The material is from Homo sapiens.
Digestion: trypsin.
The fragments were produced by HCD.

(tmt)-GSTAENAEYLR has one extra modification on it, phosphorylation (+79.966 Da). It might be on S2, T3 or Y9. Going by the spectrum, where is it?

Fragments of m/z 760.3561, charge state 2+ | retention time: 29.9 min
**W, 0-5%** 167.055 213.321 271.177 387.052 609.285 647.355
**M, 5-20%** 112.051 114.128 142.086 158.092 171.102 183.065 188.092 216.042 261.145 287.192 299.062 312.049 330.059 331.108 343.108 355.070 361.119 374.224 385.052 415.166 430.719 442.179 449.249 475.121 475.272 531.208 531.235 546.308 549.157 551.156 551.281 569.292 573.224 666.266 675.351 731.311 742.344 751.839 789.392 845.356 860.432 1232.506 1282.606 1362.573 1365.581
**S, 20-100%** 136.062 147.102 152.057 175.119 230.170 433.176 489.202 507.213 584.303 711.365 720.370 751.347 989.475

Take b5 at 675.351, b6 at 789.392 and b8 at 989.475: this evidence fits Y9 and not T3. Placement on Y9 fits b5 at 675.351, b6 at 789.392 and b8 at 989.475; placement on S2 does not. Localized to Y9: (tmt)-GSTAENAEY(ph)LR.

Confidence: 0.99
Peak identities: 158.092 y1-NH3, 175.119 y1, 216.042 immonium Y(ph), 230.170 whole tag, 271.177 y2-NH3, 287.192 b1, 374.224 b2, 475.272 b3, 531.235 y3, 546.308 b4, 647.355 a5, 675.351 b5, 711.365 precursor-H3PO4++, 731.311 y5, 751.347 precursor-H2O++, 751.839 precursor-NH3++, 789.392 b6, 845.356 y6, 860.432 b7, 989.475 b8, 1232.506 b9